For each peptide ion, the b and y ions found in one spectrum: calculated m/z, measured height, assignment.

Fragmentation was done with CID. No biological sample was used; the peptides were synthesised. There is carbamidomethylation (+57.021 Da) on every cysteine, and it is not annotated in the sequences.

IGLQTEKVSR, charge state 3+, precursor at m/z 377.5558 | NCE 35
- 171.113 90 b2
- 245.161 10 y4++
- 262.151 20 y2
- 284.197 10 b3
- 360.206 40 y6++
- 361.219 40 y3
- 424.235 150 y7++
- 480.777 999 y8++
- 489.314 20 y4
- 509.288 819 y9++
- 719.405 20 y6

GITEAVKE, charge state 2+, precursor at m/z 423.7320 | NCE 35
- 148.060 400 y1
- 171.113 240 b2
- 272.160 130 b3
- 276.155 480 y2
- 338.679 519 y6++
- 350.205 170 b7++
- 375.224 200 y3
- 395.221 30 y7++
- 401.203 140 b4
- 446.261 220 y4
- 472.240 140 b5
- 571.309 829 b6
- 575.304 210 y5
- 676.351 999 y6
- 699.404 579 b7

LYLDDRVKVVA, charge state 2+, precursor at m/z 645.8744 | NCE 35
- 277.155 140 b2
- 288.192 30 y3
- 390.239 20 b3
- 393.745 30 y7++
- 416.287 20 y4
- 451.259 10 y8++
- 502.282 100 b8++
- 505.266 50 b4
- 507.801 80 y9++
- 515.355 30 y5
- 551.816 799 b9++
- 589.332 90 y10++
- 601.351 999 b10++
- 620.293 50 b5
- 671.456 80 y6
- 776.394 40 b6
- 786.483 90 y7
- 875.462 90 b7
- 901.510 90 y8
- 1003.557 220 b8
- 1014.594 120 y9
- 1102.625 80 b9

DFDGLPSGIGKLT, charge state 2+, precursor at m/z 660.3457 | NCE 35
- 233.150 40 y2
- 263.103 30 b2
- 361.245 20 y3
- 378.130 70 b3
- 386.732 30 y8++
- 418.266 210 y4
- 435.151 40 b4
- 443.274 30 y9++
- 529.298 30 y11++
- 531.350 50 y5
- 544.275 40 b11++
- 548.235 519 b5
- 588.372 120 y6
- 600.817 450 b12++
- 602.832 30 y12++
- 645.288 100 b6
- 675.404 20 y7
- 732.320 60 b7
- 772.456 999 y8
- 789.341 30 b8
- 885.540 40 y9
- 902.425 230 b9
- 942.562 110 y10
- 959.447 30 b10
- 1057.589 60 y11
- 1087.542 140 b11
- 1200.626 60 b12